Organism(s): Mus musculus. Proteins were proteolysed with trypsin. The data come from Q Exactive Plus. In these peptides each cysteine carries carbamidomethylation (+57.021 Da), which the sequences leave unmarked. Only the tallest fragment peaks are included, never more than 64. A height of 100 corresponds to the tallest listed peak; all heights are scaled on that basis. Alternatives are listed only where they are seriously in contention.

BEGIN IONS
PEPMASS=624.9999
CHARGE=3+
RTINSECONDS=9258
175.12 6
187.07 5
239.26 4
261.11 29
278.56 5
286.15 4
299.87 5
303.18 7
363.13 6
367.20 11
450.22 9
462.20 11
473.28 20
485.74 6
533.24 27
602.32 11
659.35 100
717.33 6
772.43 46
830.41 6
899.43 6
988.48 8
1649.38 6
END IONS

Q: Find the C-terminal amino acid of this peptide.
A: Arginine, written R.

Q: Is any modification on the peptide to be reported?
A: Yes. Modification list: oxidation on M1.

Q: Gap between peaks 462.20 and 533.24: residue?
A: Taking the difference yields 71.04, in agreement with alanine (A), residue mass 71.04.

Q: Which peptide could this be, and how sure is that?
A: M(+15.99)SQVAPSLSALIGEAVGAR (0.99)

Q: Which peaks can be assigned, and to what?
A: 659.35 y7, 772.43 y8, 533.24 b5, 473.28 y5, 462.20 b4, 602.32 y6, 988.48 b10, 303.18 y3, 899.43 b9-H2O, 175.12 y1, 830.41 b8, 363.13 b3, 717.33 b7, 187.07 GE internal, 286.15 y3-NH3

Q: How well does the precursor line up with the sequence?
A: By calculation the m/z is 624.9998, which means an error of +0.2 ppm.

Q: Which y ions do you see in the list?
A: y1, y3, y5, y6, y7 and y8.